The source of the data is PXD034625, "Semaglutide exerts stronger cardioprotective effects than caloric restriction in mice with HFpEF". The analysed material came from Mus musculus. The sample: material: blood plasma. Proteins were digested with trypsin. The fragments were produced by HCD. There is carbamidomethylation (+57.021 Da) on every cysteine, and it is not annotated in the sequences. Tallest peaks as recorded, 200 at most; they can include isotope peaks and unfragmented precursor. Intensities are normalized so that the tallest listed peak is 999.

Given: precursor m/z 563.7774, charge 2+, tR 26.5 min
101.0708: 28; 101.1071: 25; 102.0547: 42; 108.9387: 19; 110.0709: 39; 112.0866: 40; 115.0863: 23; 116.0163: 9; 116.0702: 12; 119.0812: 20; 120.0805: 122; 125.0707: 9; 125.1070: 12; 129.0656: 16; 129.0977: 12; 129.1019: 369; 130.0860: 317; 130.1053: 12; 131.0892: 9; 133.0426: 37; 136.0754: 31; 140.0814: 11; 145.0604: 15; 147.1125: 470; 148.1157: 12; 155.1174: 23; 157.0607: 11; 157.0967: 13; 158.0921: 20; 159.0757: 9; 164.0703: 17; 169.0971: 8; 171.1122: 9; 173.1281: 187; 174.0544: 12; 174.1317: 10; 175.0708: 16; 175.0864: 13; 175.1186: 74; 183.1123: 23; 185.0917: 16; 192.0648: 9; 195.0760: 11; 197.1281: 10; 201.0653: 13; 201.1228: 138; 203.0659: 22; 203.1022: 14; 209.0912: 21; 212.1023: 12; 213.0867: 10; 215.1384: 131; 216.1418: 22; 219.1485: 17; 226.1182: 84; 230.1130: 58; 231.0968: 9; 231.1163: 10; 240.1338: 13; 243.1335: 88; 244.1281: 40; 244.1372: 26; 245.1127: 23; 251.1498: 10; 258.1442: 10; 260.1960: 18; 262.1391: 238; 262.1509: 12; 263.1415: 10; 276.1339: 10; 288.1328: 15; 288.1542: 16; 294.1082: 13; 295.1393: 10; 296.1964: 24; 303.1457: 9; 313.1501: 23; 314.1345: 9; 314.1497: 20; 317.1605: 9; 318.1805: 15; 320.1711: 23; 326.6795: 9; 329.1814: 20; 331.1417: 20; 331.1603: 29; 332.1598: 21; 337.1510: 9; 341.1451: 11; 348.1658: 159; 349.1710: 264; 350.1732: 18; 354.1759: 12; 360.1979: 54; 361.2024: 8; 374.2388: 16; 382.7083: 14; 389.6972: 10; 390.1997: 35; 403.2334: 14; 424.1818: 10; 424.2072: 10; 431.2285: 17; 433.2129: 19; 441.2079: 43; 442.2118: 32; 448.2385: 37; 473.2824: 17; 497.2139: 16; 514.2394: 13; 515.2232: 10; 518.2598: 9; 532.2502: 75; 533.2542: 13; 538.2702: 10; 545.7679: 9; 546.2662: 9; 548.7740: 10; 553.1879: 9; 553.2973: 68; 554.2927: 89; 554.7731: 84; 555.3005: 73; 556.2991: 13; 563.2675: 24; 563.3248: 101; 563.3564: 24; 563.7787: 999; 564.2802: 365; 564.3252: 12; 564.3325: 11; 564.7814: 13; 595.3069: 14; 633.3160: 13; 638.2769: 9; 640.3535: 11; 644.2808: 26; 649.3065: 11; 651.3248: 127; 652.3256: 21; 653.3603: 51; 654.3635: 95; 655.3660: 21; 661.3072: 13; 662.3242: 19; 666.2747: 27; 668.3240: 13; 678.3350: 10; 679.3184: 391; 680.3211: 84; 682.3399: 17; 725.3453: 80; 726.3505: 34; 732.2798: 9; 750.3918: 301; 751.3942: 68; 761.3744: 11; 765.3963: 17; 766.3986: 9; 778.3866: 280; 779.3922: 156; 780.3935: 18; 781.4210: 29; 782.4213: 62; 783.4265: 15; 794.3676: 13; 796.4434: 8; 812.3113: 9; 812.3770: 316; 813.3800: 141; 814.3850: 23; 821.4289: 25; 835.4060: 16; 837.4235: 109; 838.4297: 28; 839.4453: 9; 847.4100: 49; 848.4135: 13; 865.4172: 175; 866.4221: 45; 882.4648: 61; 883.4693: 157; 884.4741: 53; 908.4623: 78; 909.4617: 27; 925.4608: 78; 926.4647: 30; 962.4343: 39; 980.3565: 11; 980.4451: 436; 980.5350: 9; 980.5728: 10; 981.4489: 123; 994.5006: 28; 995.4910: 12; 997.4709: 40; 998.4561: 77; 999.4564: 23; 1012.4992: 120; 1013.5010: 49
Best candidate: (+27.99)-YRPSFVSDK (fairly high)
Molecular formula: C51H75N13O16 | Precursor error: -4.6 ppm | Backbone bonds with an ion: 8 of 8 | Stretches of unproven order: none
What each peak is: 101.1071 (imm K); 112.0866 (imm R-NH3); 120.0805 (imm F); 129.1019 (y1-H2O); 130.0860 (y1-NH3); 130.1053 (y1-H2O isotope); 131.0892 (y1-NH3 isotope); 136.0754 (imm Y); 147.1125 (y1); 148.1157 (y1 isotope); 157.0967 (int PS-CO); 164.0703 (a1); 175.0708 (int SD-CO); 185.0917 (int PS); 192.0648 (b1); 203.0659 (int SD); 244.1281 (y2-H2O); 245.1127 (y2-NH3); 262.1391 (y2); 263.1415 (y2 isotope); 314.1497 (int PSF-H2O); 320.1711 (a2); 331.1417 (b2-NH3); 331.1603 (y3-H2O); 332.1598 (int PSF); 348.1658 (b2); 349.1710 (y3); 350.1732 (y3 isotope); 389.6972 (b6++); 390.1997 (y7++); 424.2072 (b7-H2O++); 431.2285 (int PSFV); 433.2129 (b7++); 448.2385 (y4); 514.2394 (b4-H2O); 515.2232 (b4-NH3); 518.2598 (int PSFVS); 532.2502 (b4); 533.2542 (b4 isotope); 554.7731 (parent-H2O++); 563.7787 (parent++); 564.2802 (parent++ isotope); 564.7814 (parent++ 2nd isotope); 595.3069 (y5); 651.3248 (a5); 652.3256 (a5 isotope); 661.3072 (b5-H2O); 679.3184 (b5); 680.3211 (b5 isotope); 682.3399 (y6); 750.3918 (a6); 751.3942 (a6 isotope); 778.3866 (b6); 779.3922 (b6 isotope); 780.3935 (b6 2nd isotope); 837.4235 (a7); 838.4297 (a7 isotope); 847.4100 (b7-H2O); 848.4135 (b7-H2O isotope); 865.4172 (b7); 866.4221 (b7 isotope); 962.4343 (b8-H2O); 980.4451 (b8); 981.4489 (b8 isotope)